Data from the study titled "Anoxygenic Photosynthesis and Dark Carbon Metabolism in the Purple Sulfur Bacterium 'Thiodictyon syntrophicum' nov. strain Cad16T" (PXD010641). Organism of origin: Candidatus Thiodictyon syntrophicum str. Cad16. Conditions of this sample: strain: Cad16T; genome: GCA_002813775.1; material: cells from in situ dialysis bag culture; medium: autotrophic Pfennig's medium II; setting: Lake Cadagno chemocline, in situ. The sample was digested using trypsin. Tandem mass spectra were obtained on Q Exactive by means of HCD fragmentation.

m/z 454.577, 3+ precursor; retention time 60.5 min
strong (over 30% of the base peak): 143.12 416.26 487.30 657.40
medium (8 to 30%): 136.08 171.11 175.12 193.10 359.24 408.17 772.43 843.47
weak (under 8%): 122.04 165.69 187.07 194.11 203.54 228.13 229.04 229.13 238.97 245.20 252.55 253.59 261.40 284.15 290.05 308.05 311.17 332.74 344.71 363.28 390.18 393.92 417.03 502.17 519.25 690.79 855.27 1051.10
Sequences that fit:
  AVGAGYADGLAGLAR (confident)
Modifications: none
Elemental formula: C59H96N18O19
Intensity explained: 74%
Backbone bonds with an ion: 9 of 14
Protein match: Chemical-damaging agent resistance protein C (THSYN_05180, A0A2K8UGK8)
Location: 171-185
Taxon: Candidatus Thiodictyon
Precursor neutral mass: 1360.709 Da
Peak labels: 175.12 [y1], 359.24 [y3], 416.26 [y4], 487.30 [y5], 657.40 [y7], 772.43 [y8], 843.47 [y9], 171.11 [b2], 228.13 [b3], 519.25 [b6], 229.13 [y2-NH3], 143.12 [a2], 187.07 [int AD], 136.08 [Y immonium]